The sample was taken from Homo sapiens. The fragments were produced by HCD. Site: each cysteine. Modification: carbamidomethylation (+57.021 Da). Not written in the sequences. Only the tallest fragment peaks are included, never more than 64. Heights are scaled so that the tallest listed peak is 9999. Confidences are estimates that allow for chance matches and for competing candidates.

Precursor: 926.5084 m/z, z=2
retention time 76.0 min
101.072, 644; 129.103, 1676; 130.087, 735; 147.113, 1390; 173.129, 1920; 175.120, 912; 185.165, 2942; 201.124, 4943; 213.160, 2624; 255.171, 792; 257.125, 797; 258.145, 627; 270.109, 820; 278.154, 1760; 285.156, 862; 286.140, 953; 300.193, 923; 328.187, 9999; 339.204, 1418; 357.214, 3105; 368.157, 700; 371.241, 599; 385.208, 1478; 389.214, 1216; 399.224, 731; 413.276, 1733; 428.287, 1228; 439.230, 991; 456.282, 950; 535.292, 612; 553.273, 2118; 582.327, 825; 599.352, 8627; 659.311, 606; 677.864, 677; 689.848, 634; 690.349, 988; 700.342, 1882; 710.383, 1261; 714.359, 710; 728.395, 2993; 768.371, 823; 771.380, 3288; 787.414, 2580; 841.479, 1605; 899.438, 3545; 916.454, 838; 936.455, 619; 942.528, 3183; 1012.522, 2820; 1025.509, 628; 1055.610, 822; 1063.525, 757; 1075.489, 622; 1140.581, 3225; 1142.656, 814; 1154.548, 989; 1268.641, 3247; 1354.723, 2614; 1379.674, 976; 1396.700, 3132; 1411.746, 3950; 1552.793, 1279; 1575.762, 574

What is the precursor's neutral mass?
Result 1851.002 Da; calc: (m/z − 1.00728) × 2.

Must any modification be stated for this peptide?
No.

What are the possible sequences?
IVDIGPDSLTIEPLNQK
Est. probability: 0.99

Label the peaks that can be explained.
y_1 = 147.113; y_3 = 389.214; y_5 = 599.352; y_6 = 728.395; y_7 = 841.479; y_8 = 942.528; y_9 = 1055.610; y_12 = 1354.723; y_12^2 = 677.864; y_13 = 1411.746; b_2 = 213.160; b_3 = 328.187; y_1-H2O = 129.103; y_1-NH3 = 130.087; y_2-NH3 = 258.145; y_5-NH3 = 582.327; a_2 = 185.165; a_3 = 300.193; int(GPD) = 270.109; int(DIG) = 286.140; int(VDIG) = 385.208; Q immonium = 101.072
Probably co-isolated: SLVGVQQQLQAFNTYR (2+, m/z 926.49): y_1 = 175.120; b_2 = 201.124; b_4 = 357.214; y_3 = 439.230; b_5 = 456.282; y_4 = 553.273; y_5 = 700.342; y_6 = 771.380; y_7 = 899.438; y_8 = 1012.522; y_9 = 1140.581; y_10 = 1268.641; y_11 = 1396.700; y_13 = 1552.793